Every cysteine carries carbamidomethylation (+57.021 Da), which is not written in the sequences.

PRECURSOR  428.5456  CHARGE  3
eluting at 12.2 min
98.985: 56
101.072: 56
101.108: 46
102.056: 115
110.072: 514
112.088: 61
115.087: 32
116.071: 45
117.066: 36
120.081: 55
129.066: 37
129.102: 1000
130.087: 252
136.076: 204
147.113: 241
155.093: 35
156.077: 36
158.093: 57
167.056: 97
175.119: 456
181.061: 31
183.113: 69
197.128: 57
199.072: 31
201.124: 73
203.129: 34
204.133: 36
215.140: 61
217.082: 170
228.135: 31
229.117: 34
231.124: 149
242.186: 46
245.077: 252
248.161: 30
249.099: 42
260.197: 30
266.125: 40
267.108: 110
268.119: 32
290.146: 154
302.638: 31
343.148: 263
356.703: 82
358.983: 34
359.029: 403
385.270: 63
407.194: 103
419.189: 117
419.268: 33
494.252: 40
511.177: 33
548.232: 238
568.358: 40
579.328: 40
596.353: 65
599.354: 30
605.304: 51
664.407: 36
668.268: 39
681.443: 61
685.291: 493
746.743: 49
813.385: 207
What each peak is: 175.119 y(1) +R | 290.146 y(2) +D | 419.189 y(3) +E | 548.232 y(4) +E | 685.291 y(5) +H | 343.148 y(5)^2 | 813.385 y(6) +K | 407.194 y(6)^2 | 229.117 b(2) +ID | 158.093 y(1)-NH3 | 668.268 y(5)-NH3 | 201.124 a(2) | 511.177 int. HEED | 101.108 imm. K | 102.056 imm. E | 110.072 imm. H | 112.088 imm. R-NH3
Candidate: IDEIKHEEDR
Probability correct: 0.99
Mods: none
Monoisotopic mass: 1282.6153 Da
Error: -0.3 ppm
Bonds covered: 7 of 9
Species: Plasmodium falciparum
Residues the ladder does not order: I1-D2, E3-I4

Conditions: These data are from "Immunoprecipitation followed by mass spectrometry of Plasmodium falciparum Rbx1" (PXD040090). organism=Plasmodium falciparum 3D7. Interaction partners of the Plasmodium falciparum RING-box protein Rbx1 were identified by Myc-Trap immunoprecipitation from parasites episomally expressing myc-tagged PfRbx1. Wild type D10 parasites processed the same way served as the control, with three experiments each. The peptides come from proteins digested with trypsin. Which instrument and fragmentation? Q Exactive HF and HCD.